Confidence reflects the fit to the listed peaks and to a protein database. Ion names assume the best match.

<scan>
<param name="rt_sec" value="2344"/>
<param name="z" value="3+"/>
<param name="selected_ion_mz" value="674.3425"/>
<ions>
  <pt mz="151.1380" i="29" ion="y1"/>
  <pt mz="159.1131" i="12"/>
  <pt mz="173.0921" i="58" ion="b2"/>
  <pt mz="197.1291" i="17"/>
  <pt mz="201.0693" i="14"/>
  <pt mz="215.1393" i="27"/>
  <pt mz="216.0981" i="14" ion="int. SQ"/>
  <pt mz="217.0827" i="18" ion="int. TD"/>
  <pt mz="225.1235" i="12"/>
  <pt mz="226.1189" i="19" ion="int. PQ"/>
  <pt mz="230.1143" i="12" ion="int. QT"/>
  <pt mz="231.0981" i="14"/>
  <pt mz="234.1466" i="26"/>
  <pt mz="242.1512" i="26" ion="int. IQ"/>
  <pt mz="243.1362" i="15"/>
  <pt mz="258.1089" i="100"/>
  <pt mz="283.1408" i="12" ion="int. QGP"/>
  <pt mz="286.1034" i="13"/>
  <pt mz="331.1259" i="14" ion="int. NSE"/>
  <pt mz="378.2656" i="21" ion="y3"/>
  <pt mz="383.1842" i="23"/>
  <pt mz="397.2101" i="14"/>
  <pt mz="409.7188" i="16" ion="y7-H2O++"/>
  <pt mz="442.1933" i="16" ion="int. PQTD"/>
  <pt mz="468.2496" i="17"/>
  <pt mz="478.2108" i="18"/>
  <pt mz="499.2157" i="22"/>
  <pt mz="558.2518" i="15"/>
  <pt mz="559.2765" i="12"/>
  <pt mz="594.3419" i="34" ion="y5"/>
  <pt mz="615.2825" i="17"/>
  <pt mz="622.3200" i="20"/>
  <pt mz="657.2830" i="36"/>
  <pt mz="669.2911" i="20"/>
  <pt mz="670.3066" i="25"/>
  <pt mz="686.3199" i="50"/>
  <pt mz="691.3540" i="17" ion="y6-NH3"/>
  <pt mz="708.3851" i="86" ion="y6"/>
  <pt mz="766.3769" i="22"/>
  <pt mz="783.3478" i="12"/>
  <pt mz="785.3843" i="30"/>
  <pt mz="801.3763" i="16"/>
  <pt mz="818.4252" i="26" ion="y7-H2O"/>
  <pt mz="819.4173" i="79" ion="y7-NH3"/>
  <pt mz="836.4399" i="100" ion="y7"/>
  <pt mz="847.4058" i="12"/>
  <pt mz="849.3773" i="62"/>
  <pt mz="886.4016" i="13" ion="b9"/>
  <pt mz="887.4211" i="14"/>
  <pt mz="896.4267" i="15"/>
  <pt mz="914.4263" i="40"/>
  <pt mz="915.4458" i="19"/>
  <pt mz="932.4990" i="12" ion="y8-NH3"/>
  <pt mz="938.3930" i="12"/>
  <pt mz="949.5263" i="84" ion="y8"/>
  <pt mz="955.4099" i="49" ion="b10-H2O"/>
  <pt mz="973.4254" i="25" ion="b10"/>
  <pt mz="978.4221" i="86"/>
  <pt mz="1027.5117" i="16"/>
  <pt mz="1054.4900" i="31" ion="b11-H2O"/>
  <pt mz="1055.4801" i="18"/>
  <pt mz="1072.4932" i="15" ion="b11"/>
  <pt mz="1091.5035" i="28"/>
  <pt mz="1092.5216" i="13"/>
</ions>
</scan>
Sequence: TASQGPQTDSVIQNSENIK(+4.03)
ID confidence: very high, 99%
Modifications: a SILAC label on K19
Formula: C82H133[2H]4N25O34
Bond coverage: 9 of 18
Species: Homo sapiens
Order not fixed by the main ion series: T1-A2, S3-D9, S15-E16, N17-I18

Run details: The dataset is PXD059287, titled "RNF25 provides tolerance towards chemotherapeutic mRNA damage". Sample source (organism): Homo sapiens. Experimental condition: strain: HAP1; material: cells; dose: 5 µM; time: 4 hours; extract: diGly (ubiquitin remnant) peptide enrichment. Digestion of the proteins employed trypsin. For these measurements the instrument was Q Exactive Plus and fragmentation was done by HCD.